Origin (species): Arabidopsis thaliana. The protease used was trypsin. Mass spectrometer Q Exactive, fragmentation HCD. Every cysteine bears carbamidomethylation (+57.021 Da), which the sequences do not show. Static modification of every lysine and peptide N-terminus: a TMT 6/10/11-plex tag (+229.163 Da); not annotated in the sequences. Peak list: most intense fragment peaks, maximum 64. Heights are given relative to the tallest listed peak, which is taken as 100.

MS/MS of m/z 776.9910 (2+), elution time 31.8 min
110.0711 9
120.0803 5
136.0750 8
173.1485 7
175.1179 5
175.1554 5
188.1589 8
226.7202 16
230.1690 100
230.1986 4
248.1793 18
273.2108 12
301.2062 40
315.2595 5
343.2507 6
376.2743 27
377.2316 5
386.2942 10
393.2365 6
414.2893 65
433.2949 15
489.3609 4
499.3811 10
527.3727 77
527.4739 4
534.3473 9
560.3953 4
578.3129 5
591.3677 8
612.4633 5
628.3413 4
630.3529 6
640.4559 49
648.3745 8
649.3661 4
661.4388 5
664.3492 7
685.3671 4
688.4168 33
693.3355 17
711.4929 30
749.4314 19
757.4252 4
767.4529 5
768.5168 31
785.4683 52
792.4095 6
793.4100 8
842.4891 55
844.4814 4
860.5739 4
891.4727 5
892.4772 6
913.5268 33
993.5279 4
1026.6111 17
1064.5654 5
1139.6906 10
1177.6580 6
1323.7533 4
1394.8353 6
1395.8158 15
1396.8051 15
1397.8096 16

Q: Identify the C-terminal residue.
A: Lysine (K).

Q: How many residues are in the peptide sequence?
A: It has 12 residues.

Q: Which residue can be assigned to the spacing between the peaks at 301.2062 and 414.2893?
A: That is a gap of 113.0831, so it matches leucine or isoleucine (L/I) (residue mass 113.0841).

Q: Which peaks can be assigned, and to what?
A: y1 376.2743, y2 433.2949, y3 534.3473, y4 591.3677, y5 688.4168, y6 785.4683, y6++ 393.2365, y7 842.4891, y8 913.5268, y9 1026.6111, y10 1139.6906, b1 301.2062, b2 414.2893, b3 527.3727, b4 640.4559, b5 711.4929, b6 768.5168, y6-H2O 767.4529, a1 273.2108, a2 386.2942, a3 499.3811, a4 612.4633, cleaved tag 230.1690

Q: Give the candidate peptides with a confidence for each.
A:
* ALLLAGPPGTGK [firm, 99%]

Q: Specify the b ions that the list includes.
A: b1, b2, b3, b4, b5 and b6.

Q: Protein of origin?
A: RuvB-like protein 1 (RIN1, Q9FMR9), residues 68 to 79; number of other genes with the same peptide: 1.

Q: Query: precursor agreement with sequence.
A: Theory gives m/z 776.9950; the error is then -5.1 ppm.